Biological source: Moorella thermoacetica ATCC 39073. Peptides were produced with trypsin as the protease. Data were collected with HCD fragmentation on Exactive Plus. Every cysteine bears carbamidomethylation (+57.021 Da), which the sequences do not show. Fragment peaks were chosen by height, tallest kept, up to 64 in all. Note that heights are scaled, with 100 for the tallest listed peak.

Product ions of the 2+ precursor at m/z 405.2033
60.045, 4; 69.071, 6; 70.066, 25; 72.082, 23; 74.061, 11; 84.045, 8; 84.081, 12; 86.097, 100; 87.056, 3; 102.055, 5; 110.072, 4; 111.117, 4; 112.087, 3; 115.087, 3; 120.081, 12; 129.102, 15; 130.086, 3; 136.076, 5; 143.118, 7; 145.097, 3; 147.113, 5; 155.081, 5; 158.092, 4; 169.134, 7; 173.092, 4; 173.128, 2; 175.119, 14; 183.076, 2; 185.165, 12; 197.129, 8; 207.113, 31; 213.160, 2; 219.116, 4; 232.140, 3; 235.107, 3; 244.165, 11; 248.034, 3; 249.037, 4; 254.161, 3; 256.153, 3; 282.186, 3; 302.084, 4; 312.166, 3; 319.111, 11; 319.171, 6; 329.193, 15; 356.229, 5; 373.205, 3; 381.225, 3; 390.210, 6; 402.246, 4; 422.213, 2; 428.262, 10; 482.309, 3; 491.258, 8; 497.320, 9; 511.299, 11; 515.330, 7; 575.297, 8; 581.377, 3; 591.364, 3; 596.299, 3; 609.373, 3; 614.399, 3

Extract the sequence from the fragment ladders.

For the precursor at m/z 405.2033 in charge state 2+, the neutral mass is 808.392 Da.

From the C-terminus, the y series, with water plus one proton (19.018) as its origin:
y1 175.119: +156.101 = R
y2 232.140: +57.021 = G
y3 329.193: +97.053 = P
y4 428.262: +99.069 = V
y5 575.297: +147.035 = M(+15.99)
Subtracting the last y ion from MH+: 234.10 = a gap that could be A + Y, or F + S, or H + P

That gives <gap 234.10>M(ox)VPGR; these steps do not settle the rest.

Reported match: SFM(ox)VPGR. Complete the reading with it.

SF accounts for the 234.10 gap (calc. 234.100).
Peptide mass: 808.390 Da (calculated).

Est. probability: 99%
Fragment assignments: 207.113: a2, 70.066: immonium P, 72.082: immonium V, 329.193: y3, 175.119: y1, 120.081: immonium F, 511.299: y5-CH4SO, 428.262: y4, 575.297: y5, 158.092: y1-NH3, 60.045: a1, 235.107: b2, 112.087: immonium R-NH3, 312.166: y3-NH3, 373.205: precursor-CH4SO++, 232.140: y2